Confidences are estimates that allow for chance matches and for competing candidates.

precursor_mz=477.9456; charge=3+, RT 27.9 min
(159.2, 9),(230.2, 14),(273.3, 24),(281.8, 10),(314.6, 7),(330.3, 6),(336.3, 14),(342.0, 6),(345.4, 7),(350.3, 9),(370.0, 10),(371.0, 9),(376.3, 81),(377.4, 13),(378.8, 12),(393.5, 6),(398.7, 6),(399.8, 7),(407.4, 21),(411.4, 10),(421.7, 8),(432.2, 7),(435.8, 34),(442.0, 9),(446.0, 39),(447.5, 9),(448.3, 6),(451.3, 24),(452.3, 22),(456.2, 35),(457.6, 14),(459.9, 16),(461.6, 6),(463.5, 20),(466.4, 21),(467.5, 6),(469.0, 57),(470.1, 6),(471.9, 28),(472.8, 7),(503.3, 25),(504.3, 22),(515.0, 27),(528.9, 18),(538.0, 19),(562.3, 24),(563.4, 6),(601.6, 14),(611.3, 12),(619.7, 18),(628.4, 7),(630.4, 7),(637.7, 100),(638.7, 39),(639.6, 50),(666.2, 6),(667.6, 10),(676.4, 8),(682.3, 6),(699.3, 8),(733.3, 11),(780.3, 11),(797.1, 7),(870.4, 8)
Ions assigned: [(376.3, "y1"), (562.3, "y2"), (281.8, "y2^2+"), (619.7, "y3"), (676.4, "y4"), (733.3, "y5"), (628.4, "b5"), (314.6, "b5^2+"), (699.3, "b6"), (350.3, "b6^2+"), (378.8, "b7^2+"), (407.4, "b8^2+"), (870.4, "b9"), (435.8, "b9^2+"), (528.9, "b10^2+"), (370.0, "b7-18^2+"), (159.2, "imm W"), (377.4, "y1 M+1"), (563.4, "y2 M+1")]
Rank 1: [+229.1629]-RGGAGAGGGWK[+229.1629] [0.99]
Calculated mass: 1430.8148 Da
Precursor error: +0.1 ppm
Explained intensity: 28%
Backbone bonds with an ion: 6 of 10
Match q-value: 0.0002
From protein: Golgi apparatus protein 1 (GLG1, Q92896)
Location: 101-111
Organism: Homo sapiens
Measured neutral mass: 1430.815 Da

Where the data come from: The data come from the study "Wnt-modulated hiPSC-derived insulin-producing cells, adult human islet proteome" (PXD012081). Sample: Homo sapiens. The peptides result from digestion with trypsin. The instrument in this experiment was Orbitrap Fusion; ions were fragmented by CID. Low-resolution MS/MS; allow 0.5 m/z on fragment masses.